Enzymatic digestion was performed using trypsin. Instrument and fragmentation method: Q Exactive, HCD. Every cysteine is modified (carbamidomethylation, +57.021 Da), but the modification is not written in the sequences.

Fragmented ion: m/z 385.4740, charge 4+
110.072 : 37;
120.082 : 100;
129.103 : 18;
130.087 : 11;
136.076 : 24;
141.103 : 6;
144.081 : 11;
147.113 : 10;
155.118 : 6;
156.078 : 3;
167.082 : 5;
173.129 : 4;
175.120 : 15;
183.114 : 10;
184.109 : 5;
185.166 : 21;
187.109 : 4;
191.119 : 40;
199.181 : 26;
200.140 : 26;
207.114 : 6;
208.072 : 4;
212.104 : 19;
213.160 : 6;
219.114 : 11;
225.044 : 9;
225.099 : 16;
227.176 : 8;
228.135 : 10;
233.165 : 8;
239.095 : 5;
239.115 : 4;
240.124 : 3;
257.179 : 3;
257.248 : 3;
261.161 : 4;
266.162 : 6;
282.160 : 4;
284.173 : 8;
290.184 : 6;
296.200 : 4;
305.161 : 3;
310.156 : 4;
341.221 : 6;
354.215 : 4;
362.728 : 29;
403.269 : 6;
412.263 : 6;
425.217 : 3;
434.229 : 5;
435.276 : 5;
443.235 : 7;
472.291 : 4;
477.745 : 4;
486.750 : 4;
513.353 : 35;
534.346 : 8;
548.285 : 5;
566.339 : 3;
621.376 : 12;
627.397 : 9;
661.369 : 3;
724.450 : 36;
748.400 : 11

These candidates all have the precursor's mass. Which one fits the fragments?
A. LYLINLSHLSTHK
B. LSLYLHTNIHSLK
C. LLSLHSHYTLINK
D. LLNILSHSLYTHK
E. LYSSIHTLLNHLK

LLNILSHSLYTHK, choice D.

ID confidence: confident, 99%
Fragment assignments: 147.113 [y_1]; 284.173 [y_2]; 548.285 [y_4]; 661.369 [y_5]; 748.400 [y_6]; 443.235 [y_7++]; 486.750 [y_8++]; 227.176 [b_2]; 341.221 [b_3]; 129.103 [y_1-H2O]; 130.087 [y_1-NH3]; 266.162 [y_2-H2O]; 184.109 [y_3-H2O++]; 434.229 [y_7-H2O++]; 477.745 [y_8-H2O++]; 199.181 [a_2]; 425.217 [LSHS internal]; 110.072 [imm(H)]; 136.076 [imm(Y)]